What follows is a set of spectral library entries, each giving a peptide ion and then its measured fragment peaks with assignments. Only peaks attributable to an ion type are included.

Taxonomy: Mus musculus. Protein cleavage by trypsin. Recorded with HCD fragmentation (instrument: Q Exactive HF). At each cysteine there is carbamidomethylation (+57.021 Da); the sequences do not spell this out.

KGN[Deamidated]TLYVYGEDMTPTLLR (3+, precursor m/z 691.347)
BEGIN PEAKS
136.075 100 (Y immonium);
159.075 7 (int(GE-CO));
171.112 4 (int(TP-CO));
175.118 35 (y1+);
186.123 4 (b2+);
187.070 14 (int(GE));
187.144 8 (int(TL-CO));
199.107 15 (int(TP));
199.180 4 (int(LL-CO));
215.138 8 (int(TL));
227.174 4 (int(LL));
271.174 4 (y2-NH3+);
288.201 4 (y2+);
300.195 13 (y5++);
301.150 8 (b3+);
302.097 7 (int(GED));
465.158 8 (int(YGED));
502.331 6 (y4+);
599.386 62 (y5+);
660.342 8 (b6-H2O+);
678.346 23 (b6+);
700.434 22 (y6+);
777.410 27 (b7+);
831.481 14 (y7+);
940.471 9 (b8+);
946.500 15 (y8+);
1075.547 4 (y9+);
1114.551 4 (y10-H2O+);
1132.565 17 (y10+);
1241.559 11 (b11+)
END PEAKS
Reliability: 98%

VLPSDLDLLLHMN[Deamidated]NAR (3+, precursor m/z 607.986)
BEGIN PEAKS
175.118 93 (y1+);
185.165 100 (a2+);
213.159 26 (b2+);
246.155 90 (y2+);
300.117 52 (int(PSD));
360.197 40 (y3+);
372.166 35 (y6++);
475.224 38 (y4+);
528.227 44 (int(PSDLD));
606.266 47 (y5+);
641.314 11 (int(PSDLDL));
743.321 79 (y6+);
756.873 25 (y13++);
856.401 65 (y7+);
969.489 34 (y8+);
1082.573 11 (y9+);
1197.610 10 (y10+)
END PEAKS
Reliability: 85%
Lower-ranked matches: VLPSDLDLLLHMNN[Deamidated]AR: 10%

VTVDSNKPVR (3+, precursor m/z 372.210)
BEGIN PEAKS
158.091 6 (y1-NH3+);
173.128 100 (a2+);
175.118 38 (y1+);
183.112 8 (b2-H2O+);
187.107 8 (int(VD-CO));
197.128 7 (int(PV));
201.122 16 (b2+);
215.102 8 (int(VD));
256.176 9 (y2-H2O+);
274.186 4 (y2+);
316.149 4 (int(TVD));
350.708 13 (y6++);
354.212 5 (y3-NH3+);
399.707 5 (y7-NH3++);
408.222 16 (y7++);
457.754 11 (y8++);
499.335 11 (y4+);
508.278 5 (y9++);
613.374 9 (y5+);
700.407 31 (y6+);
797.422 5 (y7-H2O+);
798.411 10 (y7-NH3+);
815.435 63 (y7+)
END PEAKS
Reliability: 99%

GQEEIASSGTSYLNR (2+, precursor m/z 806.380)
BEGIN PEAKS
136.075 4 (Y immonium);
159.076 5 (int(AS));
169.060 14 (b2-NH3+);
175.119 17 (y1+);
186.087 46 (b2+);
241.081 10 (int(EE-H2O));
259.092 15 (int(EE));
287.134 100 (a3+);
289.159 4 (y2+);
298.101 5 (b3-NH3+);
314.170 11 (int(EIA));
315.128 15 (b3+);
372.177 4 (int(EEI));
387.151 4 (int(QEE));
427.146 9 (b4-NH3+);
444.168 10 (b4+);
548.278 13 (y4-NH3+);
652.341 4 (y5+);
810.413 19 (y7+);
897.443 21 (y8+);
984.472 45 (y9+);
1037.501 4 (y10-H2O+);
1055.506 63 (y10+);
1168.594 20 (y11+);
1297.624 9 (y12+)
END PEAKS
Reliability: 99%

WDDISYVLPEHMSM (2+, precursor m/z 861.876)
BEGIN PEAKS
136.075 34 (Y immonium);
159.091 100 (W immonium);
274.117 10 (a2+);
298.139 6 (int(DIS-H2O));
302.113 23 (b2+);
316.150 5 (int(DIS));
344.144 4 (int(DDI));
350.173 21 (int(SYV));
364.159 49 (int(PEH));
417.139 74 (b3+);
477.243 5 (int(LPEH));
495.200 35 (int(PEHM));
505.188 47 (y4+);
582.231 25 (int(PEHMS));
713.272 6 (y6-H2O+);
731.282 94 (y6+);
844.358 30 (y7+);
943.438 8 (y8+);
1193.524 16 (y10+)
END PEAKS
Reliability: 99%

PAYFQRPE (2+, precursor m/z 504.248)
BEGIN PEAKS
120.081 50 (F immonium);
136.075 55 (Y immonium);
141.102 100 (a2+);
169.097 76 (b2+);
245.112 13 (y2+);
276.134 4 (int(FQ));
332.159 12 (b3+);
384.186 6 (y3-NH3+);
401.212 6 (y3+);
432.233 10 (int(FQR));
529.270 19 (y4+);
595.300 11 (int(YFQR));
676.338 47 (y5+);
839.399 61 (y6+);
910.439 65 (y7+)
END PEAKS
Reliability: 99%